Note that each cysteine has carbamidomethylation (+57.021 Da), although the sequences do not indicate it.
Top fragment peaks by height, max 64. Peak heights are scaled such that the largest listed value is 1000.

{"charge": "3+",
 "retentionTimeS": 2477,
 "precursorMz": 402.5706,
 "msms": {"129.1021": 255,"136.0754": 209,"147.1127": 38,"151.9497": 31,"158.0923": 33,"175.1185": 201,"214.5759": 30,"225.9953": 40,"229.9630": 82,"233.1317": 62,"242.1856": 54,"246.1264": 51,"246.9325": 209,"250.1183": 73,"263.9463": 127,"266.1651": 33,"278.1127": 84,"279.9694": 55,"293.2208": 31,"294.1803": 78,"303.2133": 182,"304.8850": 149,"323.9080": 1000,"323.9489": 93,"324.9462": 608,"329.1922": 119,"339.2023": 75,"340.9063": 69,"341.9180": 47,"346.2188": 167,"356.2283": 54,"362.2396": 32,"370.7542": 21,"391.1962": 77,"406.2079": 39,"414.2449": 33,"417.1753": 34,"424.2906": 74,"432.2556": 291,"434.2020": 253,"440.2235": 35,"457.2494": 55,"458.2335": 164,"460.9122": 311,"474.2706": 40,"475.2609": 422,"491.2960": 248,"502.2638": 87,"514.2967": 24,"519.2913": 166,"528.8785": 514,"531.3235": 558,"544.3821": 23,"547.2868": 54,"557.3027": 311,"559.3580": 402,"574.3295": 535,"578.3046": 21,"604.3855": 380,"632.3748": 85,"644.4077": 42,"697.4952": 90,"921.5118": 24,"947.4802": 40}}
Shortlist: {"IKNYIVEK[Carbamyl]R": "high"}
Chemical formula: C54H92N16O15; Mass error: -2.3 ppm; Bond coverage: 7 of 8; Observed mass: 1204.690 Da
Labelled peaks: 574.3295 = y4 | 475.2609 = y3 | 557.3027 = y4-NH3 | 491.2960 = a4 | 136.0754 = imm Y | 175.1185 = y1 | 346.2188 = y2 | 519.2913 = b4 | 458.2335 = y3-NH3 | 329.1922 = y2-NH3 | 502.2638 = b4-NH3 | 632.3748 = b5 | 391.1962 = internal-NYI | 339.2023 = b3-NH3 | 457.2494 = y3-H2O | 356.2283 = b3 | 242.1856 = b2 | 406.2079 = internal-KNY | 158.0923 = y1-NH3

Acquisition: The origin of the sample is Mus musculus. Experimental condition: genotype: PABPN1 knockdown (shRNA); extract: acetyl-lysine peptide enrichment. The proteins had been digested by trypsin. The data come from Q Exactive.